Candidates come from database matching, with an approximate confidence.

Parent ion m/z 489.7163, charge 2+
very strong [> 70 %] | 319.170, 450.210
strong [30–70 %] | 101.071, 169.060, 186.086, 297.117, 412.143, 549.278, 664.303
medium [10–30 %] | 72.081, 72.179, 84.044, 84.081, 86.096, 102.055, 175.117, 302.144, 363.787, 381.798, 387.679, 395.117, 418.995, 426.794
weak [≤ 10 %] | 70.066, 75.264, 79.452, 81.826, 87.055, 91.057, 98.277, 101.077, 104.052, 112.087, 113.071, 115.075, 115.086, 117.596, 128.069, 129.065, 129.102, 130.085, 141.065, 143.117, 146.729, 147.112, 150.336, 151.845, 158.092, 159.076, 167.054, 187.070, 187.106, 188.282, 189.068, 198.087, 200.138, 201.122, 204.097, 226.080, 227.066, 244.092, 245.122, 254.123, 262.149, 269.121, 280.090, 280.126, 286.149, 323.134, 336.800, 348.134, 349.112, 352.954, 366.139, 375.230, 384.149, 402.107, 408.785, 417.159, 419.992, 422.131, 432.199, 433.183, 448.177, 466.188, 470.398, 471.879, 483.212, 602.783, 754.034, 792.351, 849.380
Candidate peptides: {"EGQDVMGSR": "99%"}
Modifications: none | Formula: C37H63N13O16S | Calculated mass: 977.4236 Da | Share of listed intensity explained: 62% | Bond coverage: 8 of 8 | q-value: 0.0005 | Source protein: Protein RecA (recA, A0A0K2GE94) | Position in protein: 235-243 | Protein's organism: Nitrospira moscoviensis | Precursor neutral mass: 977.418 Da
Annotated peaks: {"450.21": "y4", "319.17": "y3", "297.12": "b3-H2O", "412.14": "b4-H2O", "664.30": "y6", "101.07": "Q immonium", "549.28": "y5", "186.09": "int GQ", "169.06": "b2-H2O", "84.04": "E-H2O immonium", "175.12": "y1", "72.08": "V immonium", "102.06": "a1", "387.68": "y7-H2O++", "302.14": "y3-NH3", "244.09": "int QD", "158.09": "y1-NH3", "262.15": "y2", "112.09": "R-NH3 immonium", "245.12": "y2-NH3", "104.05": "M immonium", "433.18": "y4-NH3", "849.38": "y8", "432.20": "y4-H2O", "159.08": "a2", "187.07": "b2", "189.07": "int MG"}

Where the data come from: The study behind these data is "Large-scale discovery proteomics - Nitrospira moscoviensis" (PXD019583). Species sampled: Nitrospira moscoviensis. The sample: run type: fraction series; strain: M-1; genome: NZ_CP011801.1; material: cells; medium: NOB mineral salts medium with nitrite; setting: membrane bioreactor, steady state; extract: soluble protein fraction, high pH reversed-phase fractionated; fraction: high pH fraction 1. The proteins had been digested by trypsin. Data acquired on Q Exactive.